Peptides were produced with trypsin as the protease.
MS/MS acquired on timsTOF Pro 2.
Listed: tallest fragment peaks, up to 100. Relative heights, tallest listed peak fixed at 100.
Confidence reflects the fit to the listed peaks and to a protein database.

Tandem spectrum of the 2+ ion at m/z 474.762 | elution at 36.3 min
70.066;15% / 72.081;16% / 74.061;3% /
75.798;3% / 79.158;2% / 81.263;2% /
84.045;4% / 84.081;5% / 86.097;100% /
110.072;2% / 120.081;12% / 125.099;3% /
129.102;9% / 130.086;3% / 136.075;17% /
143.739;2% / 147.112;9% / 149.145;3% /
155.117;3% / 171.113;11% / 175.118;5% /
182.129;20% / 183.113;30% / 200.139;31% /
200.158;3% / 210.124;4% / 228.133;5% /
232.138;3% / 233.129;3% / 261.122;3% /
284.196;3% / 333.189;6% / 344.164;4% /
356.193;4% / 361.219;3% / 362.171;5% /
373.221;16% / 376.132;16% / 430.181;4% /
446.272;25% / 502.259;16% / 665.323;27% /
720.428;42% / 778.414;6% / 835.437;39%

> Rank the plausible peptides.
* IGLYEPTR (confident, 99%)

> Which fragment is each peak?
ion	m/z
P immonium	70.066
T immonium	74.061
E-18 immonium	84.045
L/I immonium	86.097
Y immonium	136.075
b2	171.113
y1	175.118
b3	284.196
y3-17	356.193
y3	373.221
y4	502.259
y5	665.323
y6	778.414
y7	835.437